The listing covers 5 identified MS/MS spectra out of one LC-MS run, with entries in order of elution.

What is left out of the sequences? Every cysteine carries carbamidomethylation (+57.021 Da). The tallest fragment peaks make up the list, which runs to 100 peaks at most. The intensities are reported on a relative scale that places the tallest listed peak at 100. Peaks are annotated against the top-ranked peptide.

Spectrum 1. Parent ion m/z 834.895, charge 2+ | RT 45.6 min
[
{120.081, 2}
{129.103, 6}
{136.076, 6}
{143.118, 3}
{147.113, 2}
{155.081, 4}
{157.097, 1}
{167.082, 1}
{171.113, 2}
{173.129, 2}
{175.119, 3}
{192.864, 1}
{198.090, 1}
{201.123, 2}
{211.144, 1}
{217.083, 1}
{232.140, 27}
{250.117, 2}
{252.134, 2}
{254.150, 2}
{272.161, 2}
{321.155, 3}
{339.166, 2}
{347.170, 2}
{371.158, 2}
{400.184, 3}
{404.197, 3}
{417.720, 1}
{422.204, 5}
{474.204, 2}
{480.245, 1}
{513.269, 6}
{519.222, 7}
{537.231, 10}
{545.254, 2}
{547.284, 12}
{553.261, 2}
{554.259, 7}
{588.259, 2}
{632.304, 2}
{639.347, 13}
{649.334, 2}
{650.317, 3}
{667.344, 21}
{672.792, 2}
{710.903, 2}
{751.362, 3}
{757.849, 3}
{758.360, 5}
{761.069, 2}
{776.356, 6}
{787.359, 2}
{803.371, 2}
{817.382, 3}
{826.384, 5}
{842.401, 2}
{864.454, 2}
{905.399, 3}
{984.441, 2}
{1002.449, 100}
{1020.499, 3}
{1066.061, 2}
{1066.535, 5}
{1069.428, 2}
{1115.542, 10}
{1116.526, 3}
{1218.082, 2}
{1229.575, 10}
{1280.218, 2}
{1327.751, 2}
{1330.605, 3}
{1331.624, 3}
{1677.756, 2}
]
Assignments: 175.12 y1, 232.14 y2, 347.17 y3, 547.28 y5, 776.36 y7, 905.40 y8, 1002.45 y9, 1115.54 y10, 1229.58 y11, 757.85 y14(2+), 155.08 b2, 252.13 b3, 339.17 b4, 554.26 b6, 667.34 b7, 984.44 y9-H2O, 321.16 b4-H2O, 422.20 b5-H2O, 537.23 b6-NH3, 649.33 b7-H2O, 650.32 b7-NH3, 639.35 a7, 826.38 p-NH3(2+), 173.13 int(TV-CO), 201.12 int(TV), 211.14 int(IP), 217.08 int(DT), 400.18 int(PSTN), 513.27 int(PSTNI)
Peptide call: PGPSTNIPENDTVDGR (99%)
Mods: none

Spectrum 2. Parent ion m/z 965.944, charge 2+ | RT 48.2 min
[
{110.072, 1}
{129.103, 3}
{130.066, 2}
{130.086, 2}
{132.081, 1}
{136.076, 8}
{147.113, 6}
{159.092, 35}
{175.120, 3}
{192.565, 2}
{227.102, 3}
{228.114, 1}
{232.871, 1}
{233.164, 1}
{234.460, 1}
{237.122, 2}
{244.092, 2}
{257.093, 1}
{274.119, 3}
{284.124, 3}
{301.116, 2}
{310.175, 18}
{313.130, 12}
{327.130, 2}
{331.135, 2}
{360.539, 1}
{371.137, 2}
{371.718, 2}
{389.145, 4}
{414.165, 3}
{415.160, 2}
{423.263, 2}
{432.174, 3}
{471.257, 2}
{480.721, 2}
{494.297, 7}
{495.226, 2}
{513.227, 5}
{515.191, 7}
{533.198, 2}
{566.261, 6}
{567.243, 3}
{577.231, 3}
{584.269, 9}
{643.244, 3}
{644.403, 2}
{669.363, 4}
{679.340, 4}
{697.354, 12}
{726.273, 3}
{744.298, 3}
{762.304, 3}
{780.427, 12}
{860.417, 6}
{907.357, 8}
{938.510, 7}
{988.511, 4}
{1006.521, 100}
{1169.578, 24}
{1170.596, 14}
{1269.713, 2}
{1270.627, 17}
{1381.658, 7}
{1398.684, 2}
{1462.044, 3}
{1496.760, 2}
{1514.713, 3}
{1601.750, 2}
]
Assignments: 147.11 y1, 310.18 y2, 423.26 y3, 494.30 y4, 780.43 y7, 1006.52 y9, 1169.58 y10, 1270.63 y11, 1398.68 y12, 331.14 b3, 533.20 b5, 762.30 b7, 129.10 y1-H2O, 130.09 y1-NH3, 988.51 y9-H2O, 1381.66 y12-NH3, 313.13 b3-H2O, 515.19 b5-H2O, 643.24 b6-H2O, 744.30 b7-H2O, 907.36 b8-H2O, 227.10 int(PE), 244.09 int(DQ), 274.12 int(SW), 284.12 int(PEG), 371.14 int(WSD-H2O), 389.15 int(WSD), 432.17 int(SDQT), 513.23 int(PEGTQ), 584.27 int(PEGTQA), 136.08 imm Y, 159.09 imm W
Peptide call: GSWSDQTYPEGTQAIYK (99%)
Mods: none

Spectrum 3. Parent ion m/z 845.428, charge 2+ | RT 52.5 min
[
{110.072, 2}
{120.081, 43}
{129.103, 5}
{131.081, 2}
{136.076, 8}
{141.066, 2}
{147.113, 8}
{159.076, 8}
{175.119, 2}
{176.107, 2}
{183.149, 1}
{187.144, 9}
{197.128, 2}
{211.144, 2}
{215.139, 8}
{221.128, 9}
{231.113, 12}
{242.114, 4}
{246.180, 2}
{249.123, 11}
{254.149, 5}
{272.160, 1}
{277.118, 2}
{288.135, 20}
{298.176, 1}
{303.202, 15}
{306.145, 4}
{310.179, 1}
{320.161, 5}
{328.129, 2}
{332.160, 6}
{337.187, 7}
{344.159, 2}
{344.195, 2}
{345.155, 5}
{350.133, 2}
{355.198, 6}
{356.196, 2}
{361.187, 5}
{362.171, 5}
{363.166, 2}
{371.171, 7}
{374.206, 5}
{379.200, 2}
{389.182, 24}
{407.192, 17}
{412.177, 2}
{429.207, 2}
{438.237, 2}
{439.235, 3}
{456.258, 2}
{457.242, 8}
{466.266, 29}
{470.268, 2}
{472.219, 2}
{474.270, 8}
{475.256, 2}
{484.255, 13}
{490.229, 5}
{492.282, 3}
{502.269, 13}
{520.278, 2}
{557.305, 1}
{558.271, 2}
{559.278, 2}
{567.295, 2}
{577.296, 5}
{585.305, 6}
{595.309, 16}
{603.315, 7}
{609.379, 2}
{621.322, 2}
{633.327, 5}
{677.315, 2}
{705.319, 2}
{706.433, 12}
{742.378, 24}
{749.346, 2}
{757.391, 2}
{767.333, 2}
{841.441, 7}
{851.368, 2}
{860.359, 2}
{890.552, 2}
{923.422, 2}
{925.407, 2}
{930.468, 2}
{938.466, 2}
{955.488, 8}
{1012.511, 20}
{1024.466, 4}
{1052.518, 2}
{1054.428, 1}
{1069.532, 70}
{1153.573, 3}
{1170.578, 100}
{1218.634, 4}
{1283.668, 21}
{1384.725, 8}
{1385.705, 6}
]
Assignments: 147.11 y1, 246.18 y2, 303.20 y3, 466.27 y4, 595.31 y5, 742.38 y6, 841.44 y7, 955.49 y8, 1012.51 y9, 1069.53 y10, 1170.58 y11, 1283.67 y12, 159.08 b2, 306.15 b3, 407.19 b4, 520.28 b5, 621.32 b6, 129.10 y1-H2O, 577.30 y5-H2O, 938.47 y8-NH3, 633.33 y12-H2O(2+), 757.39 y14-H2O(2+), 141.07 b2-H2O, 288.14 b3-H2O, 389.18 b4-H2O, 502.27 b5-H2O, 603.32 b6-H2O, 930.47 b10-H2O, 131.08 a2, 379.20 a4, 492.28 a5, 187.14 int(TL-CO), 197.13 int(TL-H2O), 215.14 int(TL), 221.13 int(TF-CO), 231.11 int(TF-H2O), 249.12 int(TF), 254.15 int(LTG-H2O), 272.16 int(LTG), 277.12 int(FE), 320.16 int(YGV), 350.13 int(EYG), 361.19 int(NVF), 490.23 int(NVFE), 120.08 imm F, 136.08 imm Y
Peptide call: GTFTLTGGNVFEYGVK (99%)
Mods: none

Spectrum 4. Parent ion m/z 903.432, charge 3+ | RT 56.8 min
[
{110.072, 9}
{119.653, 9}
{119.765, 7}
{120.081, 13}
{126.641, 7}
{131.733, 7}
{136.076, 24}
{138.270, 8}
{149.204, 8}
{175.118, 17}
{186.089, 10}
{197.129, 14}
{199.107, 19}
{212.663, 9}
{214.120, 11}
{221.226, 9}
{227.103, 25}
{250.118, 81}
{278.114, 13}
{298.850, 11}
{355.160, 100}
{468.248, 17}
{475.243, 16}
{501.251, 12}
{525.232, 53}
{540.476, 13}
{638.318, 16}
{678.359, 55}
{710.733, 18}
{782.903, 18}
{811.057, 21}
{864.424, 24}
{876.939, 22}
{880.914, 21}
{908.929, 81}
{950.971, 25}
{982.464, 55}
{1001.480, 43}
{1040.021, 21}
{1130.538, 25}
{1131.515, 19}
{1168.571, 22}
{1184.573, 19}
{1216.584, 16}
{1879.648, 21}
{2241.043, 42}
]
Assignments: 175.12 y1, 678.36 y6, 864.42 y8, 1001.48 y9, 501.25 y9(2+), 1130.54 y10, 908.93 y18(2+), 982.46 y19(2+), 811.06 y23(3+), 278.11 b2, 876.94 y18-CH4SO(2+), 1131.52 b11-NH3, 250.12 a2, 199.11 int(PE-CO), 227.10 int(PE), 355.16 int(PEQ), 468.25 int(PEQL), 110.07 imm H, 120.08 imm F, 136.08 imm Y
Peptide call: NYPEQLFGAAGVM[+15.9949]AIEHADFAGVER (90%)
Mods: oxidation on M13

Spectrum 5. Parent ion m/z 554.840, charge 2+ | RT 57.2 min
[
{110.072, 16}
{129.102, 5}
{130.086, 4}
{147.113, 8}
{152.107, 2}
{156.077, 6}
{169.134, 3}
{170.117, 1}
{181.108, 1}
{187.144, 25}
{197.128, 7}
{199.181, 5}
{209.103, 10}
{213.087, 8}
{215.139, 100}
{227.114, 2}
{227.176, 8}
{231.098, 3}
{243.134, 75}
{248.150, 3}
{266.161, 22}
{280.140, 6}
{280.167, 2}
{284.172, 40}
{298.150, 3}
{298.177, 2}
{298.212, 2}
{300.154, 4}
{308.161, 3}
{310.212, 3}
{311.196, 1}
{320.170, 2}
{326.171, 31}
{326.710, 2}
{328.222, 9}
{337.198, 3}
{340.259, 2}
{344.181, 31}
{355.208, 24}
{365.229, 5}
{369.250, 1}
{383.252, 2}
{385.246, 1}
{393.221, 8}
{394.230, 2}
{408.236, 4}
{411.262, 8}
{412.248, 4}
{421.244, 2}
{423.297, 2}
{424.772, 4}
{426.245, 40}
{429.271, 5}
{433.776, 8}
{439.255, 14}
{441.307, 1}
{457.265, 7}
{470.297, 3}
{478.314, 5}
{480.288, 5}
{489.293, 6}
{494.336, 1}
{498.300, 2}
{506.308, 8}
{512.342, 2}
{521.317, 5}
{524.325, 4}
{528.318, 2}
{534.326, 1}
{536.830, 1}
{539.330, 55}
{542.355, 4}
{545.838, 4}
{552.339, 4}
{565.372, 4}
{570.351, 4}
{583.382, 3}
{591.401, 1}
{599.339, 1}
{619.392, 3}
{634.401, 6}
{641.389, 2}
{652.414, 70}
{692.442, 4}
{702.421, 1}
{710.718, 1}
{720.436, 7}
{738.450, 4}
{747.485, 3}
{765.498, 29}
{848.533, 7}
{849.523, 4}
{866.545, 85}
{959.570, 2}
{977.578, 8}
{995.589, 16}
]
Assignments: 147.11 y1, 284.17 y2, 355.21 y3, 426.25 y4, 539.33 y5, 652.41 y6, 326.71 y6(2+), 765.50 y7, 383.25 y7(2+), 866.55 y8, 433.78 y8(2+), 995.59 y9, 498.30 y9(2+), 243.13 b2, 344.18 b3, 457.27 b4, 570.35 b5, 129.10 y1-H2O, 130.09 y1-NH3, 266.16 y2-H2O, 337.20 y3-H2O, 408.24 y4-H2O, 848.53 y8-H2O, 849.52 y8-NH3, 424.77 y8-H2O(2+), 977.58 y9-H2O, 489.29 y9-H2O(2+), 326.17 b3-H2O, 439.26 b4-H2O, 552.34 b5-H2O, 215.14 a2, 429.27 a4, 542.36 a5, 545.84 p-H2O(2+), 181.11 int(AH-CO), 199.18 int(LL-CO), 209.10 int(AH), 213.09 int(ET-H2O), 227.18 int(LL), 231.10 int(ET), 280.14 int(AAH), 298.21 int(LLA), 310.21 int(TLL-H2O), 328.22 int(TLL), 340.26 int(LLL), 369.25 int(LLAA), 393.22 int(LAAH), 441.31 int(TLLL), 110.07 imm H
Peptide call: LETLLLAAHK (99%)
Mods: none

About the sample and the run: Sample source (organism): Homo sapiens. The spectra were recorded with HCD fragmentation.